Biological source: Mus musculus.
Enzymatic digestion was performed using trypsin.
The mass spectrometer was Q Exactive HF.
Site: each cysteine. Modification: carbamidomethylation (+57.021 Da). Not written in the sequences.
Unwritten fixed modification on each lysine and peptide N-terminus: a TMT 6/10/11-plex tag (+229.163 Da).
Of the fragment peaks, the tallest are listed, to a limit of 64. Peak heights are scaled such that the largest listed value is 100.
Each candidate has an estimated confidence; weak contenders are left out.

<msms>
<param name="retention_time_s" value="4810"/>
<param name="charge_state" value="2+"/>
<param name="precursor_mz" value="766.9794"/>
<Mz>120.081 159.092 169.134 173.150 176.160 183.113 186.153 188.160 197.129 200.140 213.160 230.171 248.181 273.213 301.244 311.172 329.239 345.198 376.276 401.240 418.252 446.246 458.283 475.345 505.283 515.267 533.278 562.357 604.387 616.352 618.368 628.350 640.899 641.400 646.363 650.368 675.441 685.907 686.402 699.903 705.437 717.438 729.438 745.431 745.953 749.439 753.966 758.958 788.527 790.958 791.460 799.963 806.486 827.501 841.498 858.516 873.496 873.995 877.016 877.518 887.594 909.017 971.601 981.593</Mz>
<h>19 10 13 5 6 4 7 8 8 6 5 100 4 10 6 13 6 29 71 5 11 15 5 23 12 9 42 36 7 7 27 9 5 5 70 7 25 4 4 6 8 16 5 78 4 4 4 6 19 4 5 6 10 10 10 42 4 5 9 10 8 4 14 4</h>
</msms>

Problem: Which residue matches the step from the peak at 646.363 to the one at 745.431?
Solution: The spacing of 99.068 matches valine (V), whose residue mass is 99.068.

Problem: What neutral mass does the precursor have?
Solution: 1531.944 Da. Working: subtract the proton mass 1.00728 from the m/z, then multiply by 2.

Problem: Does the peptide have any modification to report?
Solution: No modifications to list.

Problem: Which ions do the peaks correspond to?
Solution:
imm. W	159.09
internal LV	213.16
tag ion	230.17
b1	345.20
y1	376.28
internal TSLV	401.24
a2	418.25
b2	446.25
a3	505.28
b3-H2O	515.27
b3	533.28
y2	562.36
a4	618.37
b4-H2O	628.35
b4	646.36
y3	675.44
a5	717.44
b5	745.43
y4	788.53
b6	858.52
y5	887.59
b7	971.60

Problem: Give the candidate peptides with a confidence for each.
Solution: {"DTSLVILWK": "99%"}

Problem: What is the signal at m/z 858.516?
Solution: m/z 858.516: b6, the first 6 residues (DTSLVI), charge 1+.